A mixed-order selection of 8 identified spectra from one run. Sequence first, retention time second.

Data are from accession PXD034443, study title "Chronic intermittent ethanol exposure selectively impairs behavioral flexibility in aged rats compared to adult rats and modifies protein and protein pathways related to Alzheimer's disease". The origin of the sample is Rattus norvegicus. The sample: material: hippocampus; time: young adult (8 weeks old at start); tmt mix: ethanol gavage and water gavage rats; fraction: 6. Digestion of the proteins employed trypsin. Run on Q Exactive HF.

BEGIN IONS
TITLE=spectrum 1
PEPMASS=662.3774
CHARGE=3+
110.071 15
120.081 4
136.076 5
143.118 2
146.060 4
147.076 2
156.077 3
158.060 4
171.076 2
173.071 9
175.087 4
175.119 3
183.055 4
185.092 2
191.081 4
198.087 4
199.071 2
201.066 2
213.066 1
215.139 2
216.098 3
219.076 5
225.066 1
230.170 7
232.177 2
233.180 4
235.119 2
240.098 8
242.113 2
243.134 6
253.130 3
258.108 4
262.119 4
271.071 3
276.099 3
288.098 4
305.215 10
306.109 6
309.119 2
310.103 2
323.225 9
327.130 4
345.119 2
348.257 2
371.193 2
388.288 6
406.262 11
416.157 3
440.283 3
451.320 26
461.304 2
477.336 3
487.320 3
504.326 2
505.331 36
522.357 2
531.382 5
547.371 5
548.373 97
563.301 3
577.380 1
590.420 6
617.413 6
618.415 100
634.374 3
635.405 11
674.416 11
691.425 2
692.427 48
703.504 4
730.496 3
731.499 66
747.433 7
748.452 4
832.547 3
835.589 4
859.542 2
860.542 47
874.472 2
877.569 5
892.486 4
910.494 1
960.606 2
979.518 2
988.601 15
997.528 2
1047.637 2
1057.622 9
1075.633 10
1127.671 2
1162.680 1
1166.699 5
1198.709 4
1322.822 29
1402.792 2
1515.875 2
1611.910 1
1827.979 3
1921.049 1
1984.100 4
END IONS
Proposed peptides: {"[+304.2071]-TVIIEQSW[+31.9898]GSPK[+304.2071]": 0.90}
Peak labels:
SP internal	185.092
QS-H2O internal	198.087
IE-CO internal	215.139
QS internal	216.098
EQ-H2O internal	240.098
GSP internal	242.113
IE internal	243.134
EQ internal	258.108
W[+31.9898]G internal	276.099
SW[+31.9898]-H2O internal	288.098
intact tag	305.215
SW[+31.9898] internal	306.109
IEQ internal	371.193
b_1	406.262
y_1	451.320
a_2	477.336
b_2-H2O	487.320
b_2	505.331
y_2	548.373
y_7²⁺	563.301
a_3	590.420
b_3	618.415
y_3	635.405
y_4-H2O	674.416
y_4	692.427
a_4	703.504
b_4	731.499
a_5	832.547
b_5	860.542
y_5-H2O	892.486
y_5	910.494
a_6	960.606
y_6-H2O	979.518
b_6	988.601
y_6	997.528
a_7	1047.637
b_7-H2O	1057.622
b_7	1075.633
Eluted at 70.3 min

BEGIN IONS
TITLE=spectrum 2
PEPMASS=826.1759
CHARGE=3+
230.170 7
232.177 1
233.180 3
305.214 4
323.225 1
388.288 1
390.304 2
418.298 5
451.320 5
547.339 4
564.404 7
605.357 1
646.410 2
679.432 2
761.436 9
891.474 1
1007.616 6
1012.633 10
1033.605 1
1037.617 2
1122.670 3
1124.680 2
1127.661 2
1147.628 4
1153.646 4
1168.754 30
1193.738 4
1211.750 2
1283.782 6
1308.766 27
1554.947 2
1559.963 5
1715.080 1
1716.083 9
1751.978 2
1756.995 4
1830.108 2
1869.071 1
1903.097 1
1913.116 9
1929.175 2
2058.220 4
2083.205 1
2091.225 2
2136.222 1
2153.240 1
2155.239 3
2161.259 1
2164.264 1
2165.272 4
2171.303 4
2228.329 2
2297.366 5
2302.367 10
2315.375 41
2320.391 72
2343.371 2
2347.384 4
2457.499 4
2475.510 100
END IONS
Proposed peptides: {"[+304.2071]-IEVDK[+304.2071]N[+0.9840]GK[+304.2071]DIK[+304.2071]": 0.99}
Peak labels:
intact tag	305.214
a_1	390.304
b_1	418.298
y_1	451.320
b_2	547.339
y_2	564.404
K[+304.2071]N[+0.9840]G internal	605.357
b_3	646.410
y_3	679.432
b_4	761.436
y_5	1168.754
b_5	1193.738
y_6	1283.782
b_6	1308.766
y_7	1716.083
b_9	1913.116
Eluted at 59.3 min

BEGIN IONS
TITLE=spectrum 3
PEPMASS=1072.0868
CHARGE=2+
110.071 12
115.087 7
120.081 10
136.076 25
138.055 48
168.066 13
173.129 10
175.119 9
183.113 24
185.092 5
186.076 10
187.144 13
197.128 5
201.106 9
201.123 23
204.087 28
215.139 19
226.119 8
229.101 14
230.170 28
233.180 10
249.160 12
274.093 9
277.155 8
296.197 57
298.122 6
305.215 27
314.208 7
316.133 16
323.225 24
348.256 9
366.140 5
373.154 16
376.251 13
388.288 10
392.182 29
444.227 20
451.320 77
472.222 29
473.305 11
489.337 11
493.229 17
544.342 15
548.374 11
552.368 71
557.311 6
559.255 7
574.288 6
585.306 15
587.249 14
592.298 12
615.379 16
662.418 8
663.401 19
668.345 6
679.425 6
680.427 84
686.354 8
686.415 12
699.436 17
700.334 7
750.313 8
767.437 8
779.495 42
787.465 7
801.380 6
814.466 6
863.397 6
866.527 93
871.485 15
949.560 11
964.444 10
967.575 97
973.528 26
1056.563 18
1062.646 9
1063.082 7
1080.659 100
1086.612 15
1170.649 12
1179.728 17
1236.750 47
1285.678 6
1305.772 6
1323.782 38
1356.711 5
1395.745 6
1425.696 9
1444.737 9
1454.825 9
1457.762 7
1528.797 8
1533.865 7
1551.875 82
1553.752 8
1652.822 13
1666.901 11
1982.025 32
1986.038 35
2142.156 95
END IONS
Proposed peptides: {"VTLYDPMSGVLTSVQTK[+304.2071]": 0.99}
Peak labels:
imm Y	136.076
a_2	173.129
b_2-H2O	183.113
TL-CO internal	187.144
TL-H2O internal	197.128
PM-CO internal	201.106
b_2	201.123
TL internal	215.139
PM internal	229.101
LY-CO internal	249.160
LY internal	277.155
b_3-H2O	296.197
PMS-H2O internal	298.122
intact tag	305.215
b_3	314.208
PMS internal	316.133
PMSG internal	373.154
LYD internal	392.182
y_1	451.320
PMSGV internal	472.222
TLYD internal	493.229
y_2	552.368
b_5-H2O	574.288
PMSGVL internal	585.306
b_5	592.298
y_3-H2O	662.418
y_3-NH3	663.401
y_3	680.427
y_12-H2O²⁺	767.437
y_4	779.495
y_5	866.527
y_6-H2O	949.560
b_9	964.444
y_6	967.575
y_7-H2O	1062.646
parent-H2O²⁺	1063.082
y_7	1080.659
y_8	1179.728
y_9	1236.750
y_10-H2O	1305.772
y_10	1323.782
y_11	1454.825
y_12-H2O	1533.865
y_12	1551.875
y_13	1666.901
Eluted at 96.9 min

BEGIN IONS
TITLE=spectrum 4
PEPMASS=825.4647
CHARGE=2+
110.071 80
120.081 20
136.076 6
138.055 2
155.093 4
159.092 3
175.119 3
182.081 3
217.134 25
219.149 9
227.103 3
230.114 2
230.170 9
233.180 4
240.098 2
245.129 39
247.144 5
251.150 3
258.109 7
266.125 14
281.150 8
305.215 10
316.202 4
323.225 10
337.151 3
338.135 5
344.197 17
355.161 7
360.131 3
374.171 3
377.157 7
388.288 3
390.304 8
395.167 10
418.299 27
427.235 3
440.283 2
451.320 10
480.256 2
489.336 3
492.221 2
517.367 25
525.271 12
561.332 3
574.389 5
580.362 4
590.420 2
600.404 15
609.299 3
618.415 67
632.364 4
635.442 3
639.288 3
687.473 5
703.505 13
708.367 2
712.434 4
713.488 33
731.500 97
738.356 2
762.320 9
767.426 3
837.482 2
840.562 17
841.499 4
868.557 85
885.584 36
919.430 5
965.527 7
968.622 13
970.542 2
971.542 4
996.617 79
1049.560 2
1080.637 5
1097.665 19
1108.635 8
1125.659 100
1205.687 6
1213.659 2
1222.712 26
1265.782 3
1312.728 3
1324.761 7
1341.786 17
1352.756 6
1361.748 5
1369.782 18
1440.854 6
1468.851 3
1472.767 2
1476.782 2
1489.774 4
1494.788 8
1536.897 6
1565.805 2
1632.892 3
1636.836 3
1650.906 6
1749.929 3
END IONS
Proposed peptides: {"[+304.2071]-IVTIHQEPFVY": 0.99}
Peak labels:
imm H	110.071
imm F	120.081
imm Y	136.076
y_1	182.081
PF-CO internal	217.134
FV-CO internal	219.149
EP internal	227.103
QE-CO internal	230.114
QE-H2O internal	240.098
PF internal	245.129
FV internal	247.144
IH internal	251.150
QE internal	258.109
HQ internal	266.125
y_2	281.150
intact tag	305.215
QEP-H2O internal	337.151
PFV internal	344.197
QEP internal	355.161
EPF internal	374.171
HQE-H2O internal	377.157
a_1	390.304
HQE internal	395.167
b_1	418.299
TIHQ internal	480.256
HQEP internal	492.221
b_2	517.367
y_4	525.271
a_3	590.420
b_3-H2O	600.404
b_3	618.415
a_4	703.505
b_4-H2O	713.488
b_4	731.500
a_5	840.562
b_5	868.557
y_7	919.430
a_6	968.622
b_6	996.617
a_7	1097.665
b_7-NH3	1108.635
b_7	1125.659
b_8-NH3	1205.687
b_8	1222.712
a_9	1341.786
b_9-NH3	1352.756
b_9	1369.782
a_10	1440.854
b_10	1468.851
Eluted at 89.2 min

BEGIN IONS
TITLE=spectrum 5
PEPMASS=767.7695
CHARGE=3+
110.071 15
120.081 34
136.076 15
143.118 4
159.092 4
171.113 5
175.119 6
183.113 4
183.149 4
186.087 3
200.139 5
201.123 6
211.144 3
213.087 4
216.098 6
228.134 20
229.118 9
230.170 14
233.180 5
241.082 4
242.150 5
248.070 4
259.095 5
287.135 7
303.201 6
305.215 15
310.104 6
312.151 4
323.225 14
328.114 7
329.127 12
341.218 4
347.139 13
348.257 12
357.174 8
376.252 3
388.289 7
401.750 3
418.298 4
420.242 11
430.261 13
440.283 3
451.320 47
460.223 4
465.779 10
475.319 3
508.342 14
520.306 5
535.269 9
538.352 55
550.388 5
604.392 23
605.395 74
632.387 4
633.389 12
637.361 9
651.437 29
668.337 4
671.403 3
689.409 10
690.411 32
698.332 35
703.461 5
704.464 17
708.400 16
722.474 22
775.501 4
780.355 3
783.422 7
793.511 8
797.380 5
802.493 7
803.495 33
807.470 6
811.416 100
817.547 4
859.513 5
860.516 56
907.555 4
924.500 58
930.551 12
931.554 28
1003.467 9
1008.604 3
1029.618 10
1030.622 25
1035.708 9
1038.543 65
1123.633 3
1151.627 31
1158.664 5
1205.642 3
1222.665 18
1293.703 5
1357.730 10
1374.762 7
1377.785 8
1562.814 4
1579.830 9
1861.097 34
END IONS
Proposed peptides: {"[+304.2071]-N[+0.9840]DYLLNLAATNAAISK[+304.2071]": 0.99}
Peak labels:
imm Y	136.076
IS-H2O internal	183.113
NA internal	186.087
LN-CO internal	200.139
IS internal	201.123
TN internal	216.098
LN internal	228.134
ATN internal	287.135
intact tag	305.215
LLN internal	341.218
b_1	420.242
y_1	451.320
b_2	535.269
y_2	538.352
y_10²⁺	632.387
y_3	651.437
y_11²⁺	689.409
b_3	698.332
y_4-H2O	704.464
y_4	722.474
y_5-H2O	775.501
a_4	783.422
y_5	793.511
y_13²⁺	802.493
b_4	811.416
y_6	907.555
b_5	924.500
y_7	1008.604
b_6	1038.543
a_7	1123.633
b_7	1151.627
b_8-NH3	1205.642
b_8	1222.665
b_9	1293.703
b_12-NH3	1562.814
b_12	1579.830
Eluted at 99.9 min

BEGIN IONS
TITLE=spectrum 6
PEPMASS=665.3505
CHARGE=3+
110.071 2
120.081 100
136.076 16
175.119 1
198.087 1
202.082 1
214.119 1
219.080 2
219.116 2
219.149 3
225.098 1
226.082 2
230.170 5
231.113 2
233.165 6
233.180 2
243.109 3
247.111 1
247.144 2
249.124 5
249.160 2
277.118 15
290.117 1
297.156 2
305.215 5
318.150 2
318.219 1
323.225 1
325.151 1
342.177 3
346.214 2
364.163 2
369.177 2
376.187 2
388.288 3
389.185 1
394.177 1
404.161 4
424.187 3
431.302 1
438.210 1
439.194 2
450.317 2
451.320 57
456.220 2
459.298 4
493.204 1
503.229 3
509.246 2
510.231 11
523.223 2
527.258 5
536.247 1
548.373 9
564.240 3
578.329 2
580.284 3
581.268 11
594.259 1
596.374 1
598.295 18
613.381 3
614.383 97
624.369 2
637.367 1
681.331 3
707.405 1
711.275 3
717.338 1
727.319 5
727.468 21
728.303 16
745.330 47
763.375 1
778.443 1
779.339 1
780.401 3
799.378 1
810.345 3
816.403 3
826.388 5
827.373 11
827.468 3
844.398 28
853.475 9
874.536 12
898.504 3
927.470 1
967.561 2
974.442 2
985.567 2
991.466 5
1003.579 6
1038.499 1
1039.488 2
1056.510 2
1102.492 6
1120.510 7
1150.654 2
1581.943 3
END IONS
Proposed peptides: {"QNVNAAM[+15.9949]VFEFLYK[+304.2071]": 0.99}
Peak labels:
imm F	120.081
imm Y	136.076
NV internal	214.119
AM[+15.9949] internal	219.080
M[+15.9949]V-CO internal	219.116
VF-CO internal	219.149
b_2-H2O	225.098
b_2-NH3	226.082
b_2	243.109
M[+15.9949]V internal	247.111
VF internal	247.144
FE-CO internal	249.124
FE internal	277.118
AAM[+15.9949] internal	290.117
intact tag	305.215
AM[+15.9949]V internal	318.150
b_3-NH3	325.151
b_3	342.177
VFE internal	376.187
AAM[+15.9949]V internal	389.185
M[+15.9949]VF internal	394.177
NAAM[+15.9949] internal	404.161
FEF internal	424.187
b_4-H2O	438.210
b_4-NH3	439.194
y_1	451.320
b_4	456.220
b_5-H2O	509.246
b_5-NH3	510.231
M[+15.9949]VFE internal	523.223
b_5	527.258
b_6-H2O	580.284
b_6-NH3	581.268
y_2-H2O	596.374
b_6	598.295
y_2	614.383
b_7-CH4SO	681.331
a_7	717.338
b_7-H2O	727.319
y_3	727.468
b_7-NH3	728.303
b_7	745.330
b_8-CH4SO	780.401
a_8	816.403
b_8-H2O	826.388
b_8-NH3	827.373
b_8	844.398
y_4	874.536
b_9-CH4SO	927.470
b_9-NH3	974.442
y_5-H2O	985.567
b_9	991.466
y_5	1003.579
b_10-CH4SO	1056.510
b_10-H2O	1102.492
b_10	1120.510
y_6	1150.654
Eluted at 100.7 min

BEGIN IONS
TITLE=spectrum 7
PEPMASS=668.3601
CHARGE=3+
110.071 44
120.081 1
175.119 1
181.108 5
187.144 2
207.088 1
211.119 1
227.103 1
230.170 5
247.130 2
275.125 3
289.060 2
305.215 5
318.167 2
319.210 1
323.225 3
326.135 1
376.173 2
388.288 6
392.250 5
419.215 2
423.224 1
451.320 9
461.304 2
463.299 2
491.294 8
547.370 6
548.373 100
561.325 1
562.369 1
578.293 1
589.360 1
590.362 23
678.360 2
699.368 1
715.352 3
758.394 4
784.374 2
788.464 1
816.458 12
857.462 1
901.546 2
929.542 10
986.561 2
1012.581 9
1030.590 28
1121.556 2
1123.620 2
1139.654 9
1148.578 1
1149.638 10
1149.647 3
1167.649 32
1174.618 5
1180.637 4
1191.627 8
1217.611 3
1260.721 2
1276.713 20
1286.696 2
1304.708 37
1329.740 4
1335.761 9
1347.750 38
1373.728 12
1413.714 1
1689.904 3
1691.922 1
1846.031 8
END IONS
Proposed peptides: {"[+304.2071]-WVPEITHHC[+47.9847]PK[+304.2071]": 0.90}
Peak labels:
imm H	110.071
PE internal	227.103
HH-CO internal	247.130
HH internal	275.125
HC[+47.9847] internal	289.060
intact tag	305.215
THH internal	376.173
y_1	451.320
a_1	463.299
b_1	491.294
y_2	548.373
a_2	562.369
PEITH internal	578.293
b_2	590.362
y_3	699.368
PEITHH internal	715.352
a_4	788.464
b_4	816.458
a_5	901.546
b_5	929.542
b_6-H2O	1012.581
b_6	1030.590
a_7	1139.654
b_7-H2O	1149.638
b_7	1167.649
a_8	1276.713
b_8-H2O	1286.696
b_8	1304.708
y_9	1413.714
Eluted at 62.5 min

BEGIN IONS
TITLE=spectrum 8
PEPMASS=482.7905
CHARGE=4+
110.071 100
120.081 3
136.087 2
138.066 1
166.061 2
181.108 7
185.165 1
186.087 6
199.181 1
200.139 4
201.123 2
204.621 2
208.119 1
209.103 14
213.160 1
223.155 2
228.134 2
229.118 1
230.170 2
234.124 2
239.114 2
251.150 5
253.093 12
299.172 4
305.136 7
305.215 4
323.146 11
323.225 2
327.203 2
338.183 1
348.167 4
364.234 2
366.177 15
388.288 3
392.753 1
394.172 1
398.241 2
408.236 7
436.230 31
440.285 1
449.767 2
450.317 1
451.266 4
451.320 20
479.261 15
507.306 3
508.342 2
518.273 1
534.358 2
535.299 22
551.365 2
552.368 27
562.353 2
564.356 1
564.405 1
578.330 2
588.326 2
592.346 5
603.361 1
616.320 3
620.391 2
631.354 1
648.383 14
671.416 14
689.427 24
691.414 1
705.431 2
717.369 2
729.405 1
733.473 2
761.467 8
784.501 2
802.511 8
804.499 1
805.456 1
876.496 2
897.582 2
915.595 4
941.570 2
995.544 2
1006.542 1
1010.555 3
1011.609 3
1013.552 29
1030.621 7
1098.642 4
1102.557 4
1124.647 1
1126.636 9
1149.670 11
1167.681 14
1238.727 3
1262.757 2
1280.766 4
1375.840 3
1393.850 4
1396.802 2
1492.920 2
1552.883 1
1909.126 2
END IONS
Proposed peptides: {"HANIVLLHDIIHTK[+304.2071]": 0.99}
Peak labels:
imm H	110.071
a_2	181.108
IV-CO internal	185.165
AN internal	186.087
NI-CO internal	200.139
DI-CO internal	201.123
b_2	209.103
IV internal	213.160
LH-CO internal	223.155
NI internal	228.134
DI internal	229.118
HT internal	239.114
LH internal	251.150
HD internal	253.093
ANI internal	299.172
b_3-H2O	305.136
intact tag	305.215
b_3	323.146
NIV internal	327.203
LLH internal	364.234
LHD internal	366.177
y_4-H2O²⁺	392.753
ANIV internal	398.241
a_4	408.236
b_4	436.230
NIVL internal	440.285
b_8²⁺	449.767
y_1	451.320
LLHD internal	479.261
y_6-NH3²⁺	507.306
b_5-NH3	518.273
y_2-H2O	534.358
b_5	535.299
y_2	552.368
a_6	620.391
b_6-NH3	631.354
b_6	648.383
y_3-H2O	671.416
y_3	689.427
a_7	733.473
b_7	761.467
y_4-H2O	784.501
y_4	802.511
y_5-H2O	897.582
y_5	915.595
b_9-H2O	995.544
b_9	1013.552
y_6	1030.621
a_10	1098.642
b_10	1126.636
y_7-H2O	1149.670
y_7	1167.681
y_8-H2O	1262.757
y_8	1280.766
y_9-H2O	1375.840
y_9	1393.850
y_10	1492.920
Eluted at 59.0 min